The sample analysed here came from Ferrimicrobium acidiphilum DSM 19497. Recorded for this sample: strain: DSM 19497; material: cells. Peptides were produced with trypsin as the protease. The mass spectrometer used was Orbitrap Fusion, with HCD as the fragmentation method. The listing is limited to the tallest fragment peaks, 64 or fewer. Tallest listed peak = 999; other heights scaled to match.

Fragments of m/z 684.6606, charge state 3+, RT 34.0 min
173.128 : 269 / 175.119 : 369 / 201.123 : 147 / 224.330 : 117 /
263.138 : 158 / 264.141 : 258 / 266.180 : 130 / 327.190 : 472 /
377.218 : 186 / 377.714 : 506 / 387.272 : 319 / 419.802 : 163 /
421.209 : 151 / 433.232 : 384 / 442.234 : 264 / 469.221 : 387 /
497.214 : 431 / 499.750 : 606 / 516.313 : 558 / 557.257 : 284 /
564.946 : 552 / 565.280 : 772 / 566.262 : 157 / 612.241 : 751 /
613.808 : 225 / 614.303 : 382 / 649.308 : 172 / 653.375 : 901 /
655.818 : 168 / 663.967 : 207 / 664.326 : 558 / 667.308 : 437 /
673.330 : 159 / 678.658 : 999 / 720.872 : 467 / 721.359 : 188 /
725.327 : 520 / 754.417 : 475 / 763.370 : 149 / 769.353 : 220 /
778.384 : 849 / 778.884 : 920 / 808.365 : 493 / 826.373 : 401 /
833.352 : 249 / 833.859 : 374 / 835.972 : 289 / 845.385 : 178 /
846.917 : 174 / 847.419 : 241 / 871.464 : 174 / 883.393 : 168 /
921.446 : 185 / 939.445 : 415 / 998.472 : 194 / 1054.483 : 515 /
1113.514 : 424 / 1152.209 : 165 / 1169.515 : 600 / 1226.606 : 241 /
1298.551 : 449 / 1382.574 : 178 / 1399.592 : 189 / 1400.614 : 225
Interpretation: [Gln->pyro-Glu]-QTFHDLTLDDETHEVLR (0.99)
Molecular formula: C89H134N24O32; Explained intensity: 79%; Backbone bonds with an ion: 13 of 16; Protein: Putative transcriptional regulatory protein TcrX (tcrX, A0A0D8FY53)
Fragment annotation:
173.128 : 269 (?) / 175.119 : 369 (y1) / 201.123 : 147 (?) / 224.330 : 117 (?) /
263.138 : 158 (?) / 264.141 : 258 (?) / 266.180 : 130 (?) / 327.190 : 472 (y5^2) /
377.218 : 186 (?) / 377.714 : 506 (y6^2) / 387.272 : 319 (y3) / 419.802 : 163 (?) /
421.209 : 151 (?) / 433.232 : 384 (y7-H2O^2) / 442.234 : 264 (y7^2) / 469.221 : 387 (a4) /
497.214 : 431 (b4) / 499.750 : 606 (y8^2) / 516.313 : 558 (y4) / 557.257 : 284 (y9^2) /
564.946 : 552 (y14^3) / 565.280 : 772 (y14^3 iso1) / 566.262 : 157 (?) / 612.241 : 751 (b5) /
613.808 : 225 (y10^2) / 614.303 : 382 (?) / 649.308 : 172 (?) / 653.375 : 901 (y5) /
655.818 : 168 (y11-NH3^2) / 663.967 : 207 (?) / 664.326 : 558 (y11^2) / 667.308 : 437 (?) /
673.330 : 159 (?) / 678.658 : 999 (prec-H2O^3) / 720.872 : 467 (y12^2) / 721.359 : 188 (?) /
725.327 : 520 (b6) / 754.417 : 475 (y6) / 763.370 : 149 (?) / 769.353 : 220 (?) /
778.384 : 849 (y13^2) / 778.884 : 920 (y13^2 iso1) / 808.365 : 493 (b7-H2O) / 826.373 : 401 (b7) /
833.352 : 249 (b14^2) / 833.859 : 374 (b14^2 iso1) / 835.972 : 289 (?) / 845.385 : 178 (?) /
846.917 : 174 (y14^2) / 847.419 : 241 (y14^2 iso1) / 871.464 : 174 (?) / 883.393 : 168 (?) /
921.446 : 185 (b8-H2O) / 939.445 : 415 (b8) / 998.472 : 194 (y8) / 1054.483 : 515 (b9) /
1113.514 : 424 (y9) / 1152.209 : 165 (?) / 1169.515 : 600 (b10) / 1226.606 : 241 (y10) /
1298.551 : 449 (b11) / 1382.574 : 178 (b12-NH3) / 1399.592 : 189 (b12) / 1400.614 : 225 (?)